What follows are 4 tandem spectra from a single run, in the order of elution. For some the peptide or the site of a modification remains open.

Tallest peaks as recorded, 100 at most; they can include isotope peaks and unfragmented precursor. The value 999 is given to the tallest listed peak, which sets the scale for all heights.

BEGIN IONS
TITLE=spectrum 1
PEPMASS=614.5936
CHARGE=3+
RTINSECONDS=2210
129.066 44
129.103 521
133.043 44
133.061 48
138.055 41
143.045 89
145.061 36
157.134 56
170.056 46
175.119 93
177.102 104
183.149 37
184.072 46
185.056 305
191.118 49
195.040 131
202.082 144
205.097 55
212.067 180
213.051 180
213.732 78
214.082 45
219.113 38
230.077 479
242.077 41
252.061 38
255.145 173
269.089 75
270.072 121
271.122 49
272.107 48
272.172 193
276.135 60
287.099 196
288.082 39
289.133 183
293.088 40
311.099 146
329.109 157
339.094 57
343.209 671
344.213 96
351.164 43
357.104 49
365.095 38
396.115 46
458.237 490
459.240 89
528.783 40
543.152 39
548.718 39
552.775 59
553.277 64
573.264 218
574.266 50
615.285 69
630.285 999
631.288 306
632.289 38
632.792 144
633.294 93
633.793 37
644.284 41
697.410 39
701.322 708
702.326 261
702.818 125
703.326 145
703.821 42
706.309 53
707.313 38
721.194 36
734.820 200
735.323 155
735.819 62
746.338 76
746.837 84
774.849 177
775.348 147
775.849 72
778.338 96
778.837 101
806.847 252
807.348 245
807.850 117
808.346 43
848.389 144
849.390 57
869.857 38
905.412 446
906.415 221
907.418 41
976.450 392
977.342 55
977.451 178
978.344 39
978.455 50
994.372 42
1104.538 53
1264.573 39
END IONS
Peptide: DNGSGM[+15.9949]CKAGGFGDDAPRA (confidence 50%); alternatively DNGSGM[+15.9949]CKAGFGGDDAPRA (confidence 20%)
Two adjacent residues could be the other way round.
Assigned peaks (top candidate): a2 (202.082), b2-H2O (212.067), b2-NH3 (213.051), b2 (230.077), b3-H2O (269.089), b3-NH3 (270.072), b3 (287.099), int GDD (288.082), y3 (343.209), y3 M+1 (344.213), y7++ (351.164), b4-NH3 (357.104), y13++ (632.792), y13++ M+1 (633.294), y13++ M+2 (633.793), y7 (701.322), y7 M+1 (702.326), y15-CH4SO++ (702.818), y15-CH4SO++ M+1 (703.326), y15-CH4SO++ M+2 (703.821), y14++ (706.309), y15++ (734.820), y15++ M+1 (735.323), y15++ M+2 (735.819), y16-CH4SO++ (746.338), y16-CH4SO++ M+1 (746.837), y17-CH4SO++ (774.849), y17-CH4SO++ M+1 (775.348), y17-CH4SO++ M+2 (775.849), y16++ (778.338), y16++ M+1 (778.837), y17++ (806.847), y17++ M+1 (807.348), y17++ M+2 (807.850), y17++ M+3 (808.346), y8 (848.389), y8 M+1 (849.390), y9 (905.412), y9 M+1 (906.415), y9 M+2 (907.418), b11-NH3 (977.342), b11-NH3 M+1 (978.344), b11 (994.372), y13 (1264.573)

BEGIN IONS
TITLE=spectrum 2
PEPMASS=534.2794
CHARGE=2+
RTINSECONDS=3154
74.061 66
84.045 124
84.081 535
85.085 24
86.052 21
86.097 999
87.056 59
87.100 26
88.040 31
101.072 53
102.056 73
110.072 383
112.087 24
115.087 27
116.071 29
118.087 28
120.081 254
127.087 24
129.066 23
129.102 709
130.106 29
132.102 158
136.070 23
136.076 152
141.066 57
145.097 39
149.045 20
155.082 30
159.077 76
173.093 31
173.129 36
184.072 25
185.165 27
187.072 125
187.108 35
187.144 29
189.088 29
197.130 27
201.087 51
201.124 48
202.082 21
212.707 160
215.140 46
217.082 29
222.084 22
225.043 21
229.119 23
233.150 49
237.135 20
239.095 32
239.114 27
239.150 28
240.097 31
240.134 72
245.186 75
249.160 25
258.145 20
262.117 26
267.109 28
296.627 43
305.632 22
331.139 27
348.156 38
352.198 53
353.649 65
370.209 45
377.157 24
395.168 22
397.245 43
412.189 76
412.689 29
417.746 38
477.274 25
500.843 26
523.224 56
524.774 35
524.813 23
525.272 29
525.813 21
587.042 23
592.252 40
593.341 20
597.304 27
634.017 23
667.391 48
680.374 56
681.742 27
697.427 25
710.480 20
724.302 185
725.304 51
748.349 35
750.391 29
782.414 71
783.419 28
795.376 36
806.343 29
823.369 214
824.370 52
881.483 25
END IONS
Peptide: HEQQSNVIL (confidence 99%)
Mods: none | Theoretical neutral mass: 1066.5407 Da | Order taken from the database: H1-E2
Assigned peaks: imm E-H2O (84.045), imm L/I (86.097), imm N (87.056), imm L/I M+1 (87.100), imm Q (101.072), imm E (102.056), imm H (110.072), y1 (132.102), a2 (239.114), y2 (245.186), b4++ (262.117), b2 (267.109), b5-H2O++ (296.627), b5++ (305.632), b6-H2O++ (353.649), b3-H2O (377.157), b3 (395.168), b7++ (412.189), b7++ M+1 (412.689), b4 (523.224), b5-H2O (592.252), b6 (724.302), b6 M+1 (725.304), a7 (795.376), b7-NH3 (806.343), b7 (823.369), b7 M+1 (824.370)

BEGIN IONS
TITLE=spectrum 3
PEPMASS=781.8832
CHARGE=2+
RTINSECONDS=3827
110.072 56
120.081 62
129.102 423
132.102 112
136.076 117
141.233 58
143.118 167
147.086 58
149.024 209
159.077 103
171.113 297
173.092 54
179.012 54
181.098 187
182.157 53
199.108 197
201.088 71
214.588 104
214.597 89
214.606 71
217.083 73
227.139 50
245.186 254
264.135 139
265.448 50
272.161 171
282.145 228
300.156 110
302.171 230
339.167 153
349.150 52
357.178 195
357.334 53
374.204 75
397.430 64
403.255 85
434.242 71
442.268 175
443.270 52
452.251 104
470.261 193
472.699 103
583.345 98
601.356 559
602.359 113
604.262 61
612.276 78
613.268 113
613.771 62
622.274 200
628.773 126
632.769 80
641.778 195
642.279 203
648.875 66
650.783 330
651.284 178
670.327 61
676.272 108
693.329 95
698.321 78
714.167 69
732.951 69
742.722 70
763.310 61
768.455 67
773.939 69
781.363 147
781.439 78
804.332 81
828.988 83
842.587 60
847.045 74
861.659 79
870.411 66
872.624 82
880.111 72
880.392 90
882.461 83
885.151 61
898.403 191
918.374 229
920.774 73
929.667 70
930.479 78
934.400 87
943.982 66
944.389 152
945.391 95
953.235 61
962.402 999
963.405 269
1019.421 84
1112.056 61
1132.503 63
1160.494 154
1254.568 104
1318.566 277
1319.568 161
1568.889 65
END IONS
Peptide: AEM(ox)RGDQGTPTTGLL (confidence 99%)
Mods: oxidation on M3 | Theoretical neutral mass: 1561.7406 Da | Order taken from the database: A1-E2, M3-D6, G8-T9, P10-T11, T12-G13
Assigned peaks: y1 (132.102), a2 (173.092), b2 (201.088), y2 (245.186), int TGL (272.161), int TPT-H2O (282.145), int TPT (300.156), int GTPT (357.178), y4 (403.255), int PTTGL (470.261), b9-H2O++ (472.699), y6-H2O (583.345), y6 (601.356), y6 M+1 (602.359), b6-CH4SO (612.276), b12-H2O++ (622.274), b13-H2O++ (650.783), b13-H2O++ M+1 (651.284), b6 (676.272), b7 (804.332), b9-CH4SO (898.403), a9 (934.400), b9-H2O (944.389), b9-H2O M+1 (945.391), b9 (962.402), b9 M+1 (963.405), a11 (1132.503), b11 (1160.494), b13-CH4SO (1254.568), b13 (1318.566), b13 M+1 (1319.568)

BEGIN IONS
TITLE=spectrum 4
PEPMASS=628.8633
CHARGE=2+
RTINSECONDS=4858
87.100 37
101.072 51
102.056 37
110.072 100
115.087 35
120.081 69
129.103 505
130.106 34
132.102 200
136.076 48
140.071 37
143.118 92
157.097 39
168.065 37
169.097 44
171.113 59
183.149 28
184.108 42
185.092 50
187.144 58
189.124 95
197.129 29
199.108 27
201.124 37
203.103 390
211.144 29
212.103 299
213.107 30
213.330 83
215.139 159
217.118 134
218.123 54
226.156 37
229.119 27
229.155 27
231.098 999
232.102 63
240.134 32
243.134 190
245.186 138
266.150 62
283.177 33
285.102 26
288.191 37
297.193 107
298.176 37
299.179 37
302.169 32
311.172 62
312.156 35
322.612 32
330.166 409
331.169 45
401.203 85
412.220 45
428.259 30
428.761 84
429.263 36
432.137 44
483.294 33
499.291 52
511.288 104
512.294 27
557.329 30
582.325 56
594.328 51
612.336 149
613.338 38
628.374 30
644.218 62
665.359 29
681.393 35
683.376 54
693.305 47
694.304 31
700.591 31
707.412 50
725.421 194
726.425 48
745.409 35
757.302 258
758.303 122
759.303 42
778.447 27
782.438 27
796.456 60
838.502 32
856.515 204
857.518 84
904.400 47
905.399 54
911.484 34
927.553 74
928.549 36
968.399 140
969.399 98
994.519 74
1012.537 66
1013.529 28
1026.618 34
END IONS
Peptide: TEVAPAKDVTLL (confidence 99%)
Mods: none | Theoretical neutral mass: 1255.7024 Da | Order taken from the database: T1-E2, P5-V9
Assigned peaks: imm E (102.056), y1 (132.102), a2 (203.103), b2 (231.098), b2 M+1 (232.102), int APA (240.134), y2 (245.186), int PAK (297.193), a3 (302.169), b3-H2O (312.156), b3 (330.166), b3 M+1 (331.169), b4 (401.203), int PAKD (412.220), y8++ (428.761), y8++ M+1 (429.263), int PAKDV (511.288), int PAKDV M+1 (512.294), int PAKDVT (612.336), int PAKDVT M+1 (613.338), y8-H2O (838.502), y8 (856.515), y8 M+1 (857.518), b9 (911.484), y9 (927.553), y9 M+1 (928.549), b10-H2O (994.519), b10 (1012.537), y10 (1026.618)

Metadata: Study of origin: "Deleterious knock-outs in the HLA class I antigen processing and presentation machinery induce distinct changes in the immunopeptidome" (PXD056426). Sample from Homo sapiens. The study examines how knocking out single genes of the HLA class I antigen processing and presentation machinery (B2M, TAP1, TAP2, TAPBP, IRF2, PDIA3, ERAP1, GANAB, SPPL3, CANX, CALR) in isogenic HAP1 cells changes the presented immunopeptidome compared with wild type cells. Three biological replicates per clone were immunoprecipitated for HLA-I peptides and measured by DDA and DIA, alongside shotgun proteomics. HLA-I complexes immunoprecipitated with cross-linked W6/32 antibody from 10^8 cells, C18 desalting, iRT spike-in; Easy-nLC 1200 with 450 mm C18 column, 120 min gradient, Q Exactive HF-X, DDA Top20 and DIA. Conditions of this sample: strain: HAP1; material: cultured cells; extract: HLA class I immunopeptides (W6/32 immunoprecipitation). No digest: the peptides were measured without adding a protease. Fragmentation by HCD.